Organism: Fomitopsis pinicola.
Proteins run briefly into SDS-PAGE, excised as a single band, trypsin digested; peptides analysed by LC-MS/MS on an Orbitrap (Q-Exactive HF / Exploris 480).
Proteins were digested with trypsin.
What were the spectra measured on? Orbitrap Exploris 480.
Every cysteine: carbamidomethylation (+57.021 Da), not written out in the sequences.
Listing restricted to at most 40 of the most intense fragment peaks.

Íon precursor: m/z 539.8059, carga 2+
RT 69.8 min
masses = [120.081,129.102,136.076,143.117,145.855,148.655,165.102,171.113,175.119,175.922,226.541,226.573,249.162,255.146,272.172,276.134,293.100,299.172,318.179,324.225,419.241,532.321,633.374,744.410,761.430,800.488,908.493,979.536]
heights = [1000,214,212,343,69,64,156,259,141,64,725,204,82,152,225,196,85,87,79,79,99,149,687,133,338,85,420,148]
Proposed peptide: VAFQTLFPR 99%
Formula: C52H79N13O12; Precursor error: +0.1 ppm; Cleavages seen: 8 of 8; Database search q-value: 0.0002; Measured neutral mass: 1077.597 Da; Residues the ladder does not order: none
Interpreted peaks: 120.081 imm(F), 143.117 a(2)+, 171.113 b(2)+, 175.119 y(1)+, 255.146 y(2)-NH3+, 272.172 y(2)+, 276.134 internal-FQ, 318.179 b(3)+, 419.241 y(3)+, 532.321 y(4)+, 633.374 y(5)+, 744.410 y(6)-NH3+, 761.430 y(6)+, 908.493 y(7)+, 979.536 y(8)+